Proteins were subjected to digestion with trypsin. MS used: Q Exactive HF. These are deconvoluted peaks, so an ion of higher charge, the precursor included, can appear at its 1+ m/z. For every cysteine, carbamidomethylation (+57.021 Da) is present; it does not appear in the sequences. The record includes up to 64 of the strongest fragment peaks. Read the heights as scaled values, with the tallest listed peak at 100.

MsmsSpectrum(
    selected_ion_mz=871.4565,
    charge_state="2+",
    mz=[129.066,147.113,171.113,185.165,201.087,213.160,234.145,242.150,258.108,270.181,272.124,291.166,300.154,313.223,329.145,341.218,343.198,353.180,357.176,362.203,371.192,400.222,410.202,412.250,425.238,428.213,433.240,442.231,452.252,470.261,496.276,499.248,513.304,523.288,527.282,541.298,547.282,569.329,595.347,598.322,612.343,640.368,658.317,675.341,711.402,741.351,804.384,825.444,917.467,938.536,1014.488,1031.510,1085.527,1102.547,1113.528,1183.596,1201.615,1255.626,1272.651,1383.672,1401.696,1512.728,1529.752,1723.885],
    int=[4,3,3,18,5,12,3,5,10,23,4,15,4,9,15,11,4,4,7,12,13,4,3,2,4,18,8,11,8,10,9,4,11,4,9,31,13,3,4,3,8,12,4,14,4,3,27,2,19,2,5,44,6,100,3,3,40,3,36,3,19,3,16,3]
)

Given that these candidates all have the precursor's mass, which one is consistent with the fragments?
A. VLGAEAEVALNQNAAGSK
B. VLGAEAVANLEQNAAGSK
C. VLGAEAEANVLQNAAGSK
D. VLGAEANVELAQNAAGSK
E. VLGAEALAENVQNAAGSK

The answer is B, VLGAEAVANLEQNAAGSK.

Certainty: confident
Explained peaks: {"int GA": 129.066, "y1": 147.113, "int LG": 171.113, "a2": 185.165, "int AE": 201.087, "b2": 213.160, "y2": 234.145, "int LGA": 242.150, "int EQ": 258.108, "b3": 270.181, "int AEA": 272.124, "y3": 291.166, "int EAV": 300.154, "a4": 313.223, "int GAEA": 329.145, "b4": 341.218, "int LEQ-H2O": 353.180, "int NLE": 357.176, "y4": 362.203, "int LEQ": 371.192, "int ANLE": 428.213, "y5": 433.240, "b5-H2O": 452.252, "b5": 470.261, "a6": 513.304, "b6-H2O": 523.288, "b6": 541.298, "y6": 547.282, "b7": 640.368, "y7-NH3": 658.317, "y7": 675.341, "b8": 711.402, "y8": 804.384, "b9": 825.444, "y9": 917.467, "b10": 938.536, "y10-NH3": 1014.488, "y10": 1031.510, "y11-NH3": 1085.527, "y11": 1102.547, "y12-H2O": 1183.596, "y12": 1201.615, "y13-NH3": 1255.626, "y13": 1272.651, "y14": 1401.696, "y16-NH3": 1512.728, "y16": 1529.752}